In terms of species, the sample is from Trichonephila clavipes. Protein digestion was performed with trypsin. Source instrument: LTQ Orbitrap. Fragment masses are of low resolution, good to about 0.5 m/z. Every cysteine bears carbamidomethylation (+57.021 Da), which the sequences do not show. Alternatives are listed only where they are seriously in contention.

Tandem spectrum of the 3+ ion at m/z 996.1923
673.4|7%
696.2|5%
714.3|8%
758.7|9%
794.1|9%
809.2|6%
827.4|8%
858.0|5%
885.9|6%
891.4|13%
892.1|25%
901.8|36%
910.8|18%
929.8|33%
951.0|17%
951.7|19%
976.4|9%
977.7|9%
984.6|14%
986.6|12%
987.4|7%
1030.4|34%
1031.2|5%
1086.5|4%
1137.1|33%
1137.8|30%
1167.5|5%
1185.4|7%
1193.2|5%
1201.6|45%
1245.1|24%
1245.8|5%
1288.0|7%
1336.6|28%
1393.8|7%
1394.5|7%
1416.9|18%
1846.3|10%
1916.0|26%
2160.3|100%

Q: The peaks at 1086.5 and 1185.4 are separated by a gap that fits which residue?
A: Taking the difference yields 98.9, in agreement with valine (V), residue mass 99.1.

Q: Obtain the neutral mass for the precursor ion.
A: Applying (m/z − 1.00728) × 3 yields 2985.555 Da.

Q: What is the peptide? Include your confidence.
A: ISGGPSSQITSAVSQAVANVRPGSSPAVYAK, 99%

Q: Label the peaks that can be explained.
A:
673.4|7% [y13^2]
696.2|5% [b8-H2O]
714.3|8% [b8]
758.7|9% [y15^2 or y23^3]
794.1|9% [y16^2]
809.2|6% [b9-H2O]
827.4|8% [b9]
858.0|5% [y17^2]
885.9|6% [none]
891.4|13% [y27^3]
892.1|25% [none]
901.8|36% [y18^2]
910.8|18% [y28^3]
929.8|33% [y29^3]
951.0|17% [y19^2]
951.7|19% [none]
976.4|9% [y10]
977.7|9% [y20-H2O^2]
984.6|14% [none]
986.6|12% [y20^2]
987.4|7% [none]
1030.4|34% [y21^2]
1031.2|5% [none]
1086.5|4% [b12]
1137.1|33% [y23^2]
1137.8|30% [none]
1167.5|5% [b13-H2O]
1185.4|7% [b13]
1193.2|5% [none]
1201.6|45% [y24^2]
1245.1|24% [y25^2 or b27-H2O^2]
1245.8|5% [none]
1288.0|7% [y26^2]
1336.6|28% [y27^2]
1393.8|7% [y29^2]
1394.5|7% [none]
1416.9|18% [y14]
1846.3|10% [none]
1916.0|26% [none]
2160.3|100% [y22]

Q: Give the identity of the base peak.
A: m/z 2160.3 represents y22, namely the last 22 residues (TSAVSQAVANVRPGSSPAVYAK), charge 1+.

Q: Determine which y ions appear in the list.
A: y10, y13, y14, y16, y17, y18, y19, y20, y21, y22, y23, y24, y26, y27, y28 and y29.

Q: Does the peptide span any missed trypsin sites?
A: There are none.